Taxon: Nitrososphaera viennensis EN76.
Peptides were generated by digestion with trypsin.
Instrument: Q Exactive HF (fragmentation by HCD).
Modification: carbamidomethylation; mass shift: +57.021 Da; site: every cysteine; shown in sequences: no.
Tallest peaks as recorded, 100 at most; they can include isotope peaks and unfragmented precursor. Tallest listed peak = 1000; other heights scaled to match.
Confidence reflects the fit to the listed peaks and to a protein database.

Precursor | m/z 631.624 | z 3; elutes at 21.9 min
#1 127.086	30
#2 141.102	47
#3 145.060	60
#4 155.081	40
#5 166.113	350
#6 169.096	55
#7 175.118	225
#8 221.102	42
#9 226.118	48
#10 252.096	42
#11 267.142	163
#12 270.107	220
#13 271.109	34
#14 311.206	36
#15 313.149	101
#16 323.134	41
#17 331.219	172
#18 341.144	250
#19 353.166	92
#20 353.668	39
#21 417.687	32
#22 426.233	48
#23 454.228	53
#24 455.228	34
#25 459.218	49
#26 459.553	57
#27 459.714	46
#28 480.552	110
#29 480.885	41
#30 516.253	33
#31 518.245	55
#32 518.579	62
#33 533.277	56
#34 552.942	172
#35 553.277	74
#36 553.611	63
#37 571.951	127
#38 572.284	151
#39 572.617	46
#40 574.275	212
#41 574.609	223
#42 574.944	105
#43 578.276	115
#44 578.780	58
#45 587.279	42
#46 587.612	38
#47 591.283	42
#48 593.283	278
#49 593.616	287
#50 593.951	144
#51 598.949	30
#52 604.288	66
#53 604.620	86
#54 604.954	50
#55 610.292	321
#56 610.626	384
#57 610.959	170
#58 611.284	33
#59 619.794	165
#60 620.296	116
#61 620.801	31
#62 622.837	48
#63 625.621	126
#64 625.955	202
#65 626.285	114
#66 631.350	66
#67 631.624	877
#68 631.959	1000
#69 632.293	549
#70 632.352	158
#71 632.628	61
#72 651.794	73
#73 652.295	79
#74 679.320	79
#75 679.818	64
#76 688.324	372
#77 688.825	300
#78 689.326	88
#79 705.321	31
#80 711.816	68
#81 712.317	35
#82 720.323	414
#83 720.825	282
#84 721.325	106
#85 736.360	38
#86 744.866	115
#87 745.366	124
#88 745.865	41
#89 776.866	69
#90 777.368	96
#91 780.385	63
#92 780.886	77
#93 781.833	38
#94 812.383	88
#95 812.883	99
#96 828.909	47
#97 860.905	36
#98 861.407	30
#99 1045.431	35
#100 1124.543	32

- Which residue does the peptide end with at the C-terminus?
  Arginine, symbol R.

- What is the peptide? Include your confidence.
    DGPAIHM(ox)AHLEGDSDRR (99%)

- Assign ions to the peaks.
  p^3+i	631.959
p^3	631.624
p^3+2i	632.293
y_12^2	720.323
p-CH4SO^3+i	610.626
y_12-CH4SO^2	688.324
y_2^2	166.113
p-CH4SO^3	610.292
y_12-CH4SO^2+i	688.825
y_16^3+i	593.616
y_12^2+i	720.825
y_16^3	593.283
b_4	341.144
y_1	175.118
y_15^3+i	574.609
b_3	270.107
y_15^3	574.275
p-NH3^3	625.955
y_2	331.219
p-CH4SO^3+2i	610.959
y_11-CH4SO^2	619.794
y_4^2	267.142
y_16^3+2i	593.951
p-H2O^3	625.621
y_13-CH4SO^2+i	745.366
y_11-CH4SO^2+i	620.296
y_10^2	578.276
y_13-CH4SO^2	744.866
p-NH3^3+i	626.285
y_12^2+2i	721.325
y_15^3+2i	574.944
a_4	313.149
y_14^2+i	812.883
y_13^2+i	777.368
y_6^2	353.166
y_12-CH4SO^2+2i	689.326
y_14^2	812.383
y_11^2+i	652.295
y_14-CH4SO^2+i	780.886
y_11^2	651.794
y_13^2	776.866
y_12-NH3^2	711.816
y_14-CH4SO^2	780.385
p^3+3i	632.628
a_2	145.060
y_10^2+i	578.780
y_4	533.277
internal PA	169.096
b_5	454.228
a_5	426.233
internal GPA	226.118
y_15-CH4SO^2	828.909
internal PA-CO	141.102
b_6	591.283
b_3-H2O	252.096
b_4-H2O	323.134
y_13-CH4SO^2+2i	745.865
internal GP	155.081
y_6^2+i	353.668
b_15^2	781.833
y_15^2	860.905
y_12-NH3^2+i	712.317
b_3+i	271.109
b_5+i	455.228
y_4-NH3	516.253
b_11-CH4SO	1124.543
y_7^2	417.687
y_6	705.321
y_11-CH4SO^2+2i	620.801
internal GP-CO	127.086
y_15^2+i	861.407